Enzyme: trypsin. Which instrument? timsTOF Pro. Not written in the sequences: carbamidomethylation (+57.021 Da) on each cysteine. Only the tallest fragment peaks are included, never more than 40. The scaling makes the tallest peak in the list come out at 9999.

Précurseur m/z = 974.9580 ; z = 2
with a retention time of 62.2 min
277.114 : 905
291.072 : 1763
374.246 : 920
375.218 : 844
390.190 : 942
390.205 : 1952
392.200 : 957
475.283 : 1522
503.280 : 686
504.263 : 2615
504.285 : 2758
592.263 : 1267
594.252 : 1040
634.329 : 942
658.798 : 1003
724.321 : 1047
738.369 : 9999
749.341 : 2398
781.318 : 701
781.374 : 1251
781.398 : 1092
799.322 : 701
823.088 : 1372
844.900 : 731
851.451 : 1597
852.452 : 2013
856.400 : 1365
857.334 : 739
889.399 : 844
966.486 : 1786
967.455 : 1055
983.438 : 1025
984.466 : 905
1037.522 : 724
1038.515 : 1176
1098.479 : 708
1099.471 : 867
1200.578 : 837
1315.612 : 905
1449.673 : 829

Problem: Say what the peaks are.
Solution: 375.218 = y3+ +DIK, 504.263 = y4+ +E, 738.369 = y6+ +PH, 851.451 = y7+ +L, 966.486 = y8+ +D, 1037.522 = y9+ +A, 1200.578 = y10+ +Y, 1315.612 = y11+ +D, 390.205 = b3+ +LEF, 503.280 = b4+ +L, 634.329 = b5+ +M, 749.341 = b6+ +D, 983.438 = b8+ +YA, 1098.479 = b9+ +D, 844.900 = y14-H2O++, 277.114 = internal-EF, 392.200 = internal-FLM

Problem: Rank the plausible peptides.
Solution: LEFLMDYADLPHEDIK (near certain)

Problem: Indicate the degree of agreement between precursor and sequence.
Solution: Calculation gives m/z 974.9717, hence an error of -14.0 ppm.